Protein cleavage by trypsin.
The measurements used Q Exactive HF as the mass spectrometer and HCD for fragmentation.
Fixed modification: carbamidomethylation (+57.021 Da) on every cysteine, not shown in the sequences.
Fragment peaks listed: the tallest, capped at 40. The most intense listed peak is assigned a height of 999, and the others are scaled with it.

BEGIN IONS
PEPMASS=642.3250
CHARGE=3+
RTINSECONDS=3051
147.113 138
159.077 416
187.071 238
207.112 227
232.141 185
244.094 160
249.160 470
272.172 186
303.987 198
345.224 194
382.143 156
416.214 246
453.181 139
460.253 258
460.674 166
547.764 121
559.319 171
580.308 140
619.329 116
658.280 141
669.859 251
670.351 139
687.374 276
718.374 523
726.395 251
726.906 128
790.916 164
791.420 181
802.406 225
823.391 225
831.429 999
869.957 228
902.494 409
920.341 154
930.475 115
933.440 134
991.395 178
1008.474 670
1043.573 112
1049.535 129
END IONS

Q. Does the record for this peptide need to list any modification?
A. No, nothing to report.

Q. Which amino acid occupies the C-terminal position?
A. R, arginine.

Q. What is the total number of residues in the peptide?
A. A total of 18 residues.

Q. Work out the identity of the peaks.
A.
y3 +GLR	345.224
y4 +D	460.253
y7 +PHH	831.429
y7^2	416.214
y8 +V	930.475
y9 +L	1043.573
y11^2 +GH	619.329
y12^2 +T	669.859
y13^2 +L	726.395
y14^2 +E	790.916
y16^2 +GT	869.957
y16^3	580.308
b2 +DA	187.071
b3 +G	244.094
a2	159.077
y14^2+i	791.420

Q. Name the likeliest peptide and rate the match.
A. DAGTELTGHLVPHHDGLR, 99%